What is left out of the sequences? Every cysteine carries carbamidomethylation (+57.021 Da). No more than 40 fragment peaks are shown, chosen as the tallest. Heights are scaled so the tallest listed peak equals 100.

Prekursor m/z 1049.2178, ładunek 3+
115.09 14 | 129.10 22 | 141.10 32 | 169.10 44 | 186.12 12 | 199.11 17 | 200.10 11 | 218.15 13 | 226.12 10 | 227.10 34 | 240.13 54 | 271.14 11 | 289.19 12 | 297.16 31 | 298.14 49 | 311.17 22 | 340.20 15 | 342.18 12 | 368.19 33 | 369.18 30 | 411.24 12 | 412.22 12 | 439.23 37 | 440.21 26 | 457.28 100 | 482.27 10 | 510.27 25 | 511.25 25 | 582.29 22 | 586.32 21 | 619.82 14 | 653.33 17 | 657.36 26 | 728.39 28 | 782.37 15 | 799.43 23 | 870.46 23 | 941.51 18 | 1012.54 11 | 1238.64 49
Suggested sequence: VKDLLSNVGSSVGAAPAAGAAAPEAAAAAAEPAAAK (0.90)
Molecular formula: C135H225N39O47
Calculated monoisotopic mass: 3144.6415 Da
Mass error: -3.2 ppm
Bond coverage: 11 of 35
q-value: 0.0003
Order not shown by the fragments: V1-A22, P23-E24, P32-A33, A35-K36
Fragment assignments: y2 218.15, y3 289.19, y5 457.28, y6 586.32, y7 657.36, y8 728.39, y9 799.43, y10 870.46, y11 941.51, y12 1012.54, y14 1238.64, y14++ 619.82, y1-H2O 129.10, int. GAA 200.10, int. AAP 240.13, int. NVG 271.14, int. GAAP 297.16, int. APE 298.14, int. AAPA 311.17, int. PAAGA 368.19, int. AAPE 369.18, int. PAAGAA 439.23, int. PEAAA 440.21, int. PEAAAA 511.25

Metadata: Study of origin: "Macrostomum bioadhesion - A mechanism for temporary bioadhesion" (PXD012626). Organism(s): Macrostomum lignano. Protease: trypsin. Fragment spectra were generated by HCD and measured on Q Exactive.